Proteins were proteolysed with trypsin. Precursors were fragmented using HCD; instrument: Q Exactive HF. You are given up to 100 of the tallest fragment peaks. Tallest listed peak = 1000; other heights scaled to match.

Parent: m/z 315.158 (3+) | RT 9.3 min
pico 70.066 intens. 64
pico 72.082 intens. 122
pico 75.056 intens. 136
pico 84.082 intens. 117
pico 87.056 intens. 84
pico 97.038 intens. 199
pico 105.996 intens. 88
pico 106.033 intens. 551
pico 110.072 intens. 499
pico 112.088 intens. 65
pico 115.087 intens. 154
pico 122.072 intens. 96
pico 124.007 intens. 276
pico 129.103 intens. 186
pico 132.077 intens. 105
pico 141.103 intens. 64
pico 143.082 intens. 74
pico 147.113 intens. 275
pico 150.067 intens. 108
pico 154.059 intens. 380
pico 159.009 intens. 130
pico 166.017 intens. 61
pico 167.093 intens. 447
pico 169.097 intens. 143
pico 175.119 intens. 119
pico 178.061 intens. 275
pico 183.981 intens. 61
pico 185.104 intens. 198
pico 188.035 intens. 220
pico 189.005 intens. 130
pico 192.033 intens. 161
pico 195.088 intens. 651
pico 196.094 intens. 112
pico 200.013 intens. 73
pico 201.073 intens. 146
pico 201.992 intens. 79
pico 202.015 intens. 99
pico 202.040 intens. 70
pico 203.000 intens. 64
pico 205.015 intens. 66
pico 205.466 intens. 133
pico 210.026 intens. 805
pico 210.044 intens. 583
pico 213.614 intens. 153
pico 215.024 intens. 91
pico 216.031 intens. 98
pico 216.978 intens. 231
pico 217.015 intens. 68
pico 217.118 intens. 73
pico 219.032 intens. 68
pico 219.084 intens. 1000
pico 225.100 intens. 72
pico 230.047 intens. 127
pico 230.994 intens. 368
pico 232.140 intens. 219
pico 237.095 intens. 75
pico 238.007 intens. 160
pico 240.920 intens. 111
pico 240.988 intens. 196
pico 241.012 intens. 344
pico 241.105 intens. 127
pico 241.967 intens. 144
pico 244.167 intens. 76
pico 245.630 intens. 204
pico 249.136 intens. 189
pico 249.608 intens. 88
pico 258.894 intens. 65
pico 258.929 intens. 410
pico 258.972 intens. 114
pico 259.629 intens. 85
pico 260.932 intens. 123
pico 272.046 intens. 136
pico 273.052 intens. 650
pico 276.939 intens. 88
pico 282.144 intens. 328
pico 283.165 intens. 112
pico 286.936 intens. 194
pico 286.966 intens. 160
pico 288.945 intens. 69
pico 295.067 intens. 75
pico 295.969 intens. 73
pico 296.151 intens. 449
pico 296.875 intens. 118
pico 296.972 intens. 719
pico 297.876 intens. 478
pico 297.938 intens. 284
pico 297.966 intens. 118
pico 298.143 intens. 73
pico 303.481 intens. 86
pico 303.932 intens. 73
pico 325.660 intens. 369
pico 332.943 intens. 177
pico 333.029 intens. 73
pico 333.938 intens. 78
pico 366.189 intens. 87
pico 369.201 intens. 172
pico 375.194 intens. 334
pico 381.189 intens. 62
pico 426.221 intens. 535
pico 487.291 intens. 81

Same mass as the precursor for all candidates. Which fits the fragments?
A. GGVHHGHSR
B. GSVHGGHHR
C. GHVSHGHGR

GHVSHGHGR, labeled C.

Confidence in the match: 99%
Peak assignments: 72.082 V immonium; 110.072 H immonium; 112.088 R-NH3 immonium; 167.093 a2; 175.119 y1; 185.104 y3++; 195.088 b2; 213.614 y4++; 232.140 y2; 259.629 b5++; 282.144 y5++; 296.151 y8+++; 325.660 y6++; 366.189 y7-H2O++; 369.201 y3; 375.194 y7++; 381.189 b4; 426.221 y4